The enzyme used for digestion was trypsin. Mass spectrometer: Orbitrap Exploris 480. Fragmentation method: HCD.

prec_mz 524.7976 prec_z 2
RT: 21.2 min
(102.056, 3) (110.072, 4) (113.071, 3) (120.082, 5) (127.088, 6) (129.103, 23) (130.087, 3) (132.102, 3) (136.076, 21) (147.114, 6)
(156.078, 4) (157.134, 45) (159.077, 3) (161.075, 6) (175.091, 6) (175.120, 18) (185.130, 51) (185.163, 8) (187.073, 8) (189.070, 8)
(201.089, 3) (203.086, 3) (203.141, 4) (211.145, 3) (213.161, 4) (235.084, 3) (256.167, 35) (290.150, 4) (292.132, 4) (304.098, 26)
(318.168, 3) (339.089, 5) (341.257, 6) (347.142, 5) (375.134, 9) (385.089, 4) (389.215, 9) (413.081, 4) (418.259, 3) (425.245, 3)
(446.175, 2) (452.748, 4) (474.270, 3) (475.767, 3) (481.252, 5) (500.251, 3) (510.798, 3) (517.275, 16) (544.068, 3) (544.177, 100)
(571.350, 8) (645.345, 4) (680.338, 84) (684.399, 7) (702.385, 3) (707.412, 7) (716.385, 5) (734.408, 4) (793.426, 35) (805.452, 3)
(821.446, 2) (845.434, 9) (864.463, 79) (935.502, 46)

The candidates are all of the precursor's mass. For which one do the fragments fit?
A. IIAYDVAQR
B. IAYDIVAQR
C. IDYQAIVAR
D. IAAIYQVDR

The peptide is IAAIYQVDR (D). Totals of matched b and y ions: 2 for A, 4 for B, 2 for C and 10 for D.

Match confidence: 0.99
Peak annotations: 175.12 -> y1, 290.15 -> y2, 389.22 -> y3, 517.28 -> y4, 680.34 -> y5, 793.43 -> y6, 864.46 -> y7, 935.50 -> y8, 185.13 -> b2, 256.17 -> b3, 500.25 -> y4-NH3, 157.13 -> a2, 292.13 -> internal-YQ, 136.08 -> immonium Y